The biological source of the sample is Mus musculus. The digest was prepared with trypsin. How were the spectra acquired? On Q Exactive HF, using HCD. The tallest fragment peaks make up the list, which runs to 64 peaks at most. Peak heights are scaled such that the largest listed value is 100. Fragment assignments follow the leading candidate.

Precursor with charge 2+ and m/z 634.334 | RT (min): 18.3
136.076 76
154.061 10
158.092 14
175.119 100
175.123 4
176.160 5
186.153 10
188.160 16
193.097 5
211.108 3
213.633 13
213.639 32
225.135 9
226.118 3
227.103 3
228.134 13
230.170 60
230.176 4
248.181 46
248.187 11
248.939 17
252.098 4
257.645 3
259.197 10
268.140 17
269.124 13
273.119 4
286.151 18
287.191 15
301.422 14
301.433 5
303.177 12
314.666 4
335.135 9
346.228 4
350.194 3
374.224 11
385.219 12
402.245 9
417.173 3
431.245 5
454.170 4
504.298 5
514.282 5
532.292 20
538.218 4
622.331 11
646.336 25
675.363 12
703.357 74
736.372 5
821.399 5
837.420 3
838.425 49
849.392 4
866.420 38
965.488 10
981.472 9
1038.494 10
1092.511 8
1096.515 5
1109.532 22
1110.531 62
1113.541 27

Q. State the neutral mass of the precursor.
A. Take the m/z, subtract 1.00728, multiply what remains by 2, and you get 1266.653 Da.

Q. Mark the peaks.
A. 175.12 (y1) | 303.18 (y2) | 402.25 (y3) | 622.33 (y5) | 736.37 (y6) | 837.42 (y7) | 981.47 (y9) | 287.19 (b1) | 374.22 (b2) | 431.25 (b3) | 532.29 (b4) | 646.34 (b5) | 703.36 (b6) | 866.42 (b7) | 965.49 (b8) | 158.09 (y1-NH3) | 286.15 (y2-NH3) | 385.22 (y3-NH3) | 514.28 (b4-H2O) | 849.39 (b7-NH3) | 259.20 (a1) | 346.23 (a2) | 504.30 (a4) | 675.36 (a6) | 838.43 (a7) | 228.13 (internal-VQ) | 273.12 (internal-GTN) | 335.14 (internal-NGY) | 136.08 (Imm-Y) | 230.17 (whole tag)

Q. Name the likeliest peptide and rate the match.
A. (+229.16)-GSGTNGYVQR
Confidence: almost certain

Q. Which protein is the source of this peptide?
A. Serine/arginine repetitive matrix protein 2 (Srrm2, Q8BTI8), residues 12 to 21.

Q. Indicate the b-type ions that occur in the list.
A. b1, b2, b3, b4, b5, b6, b7 and b8.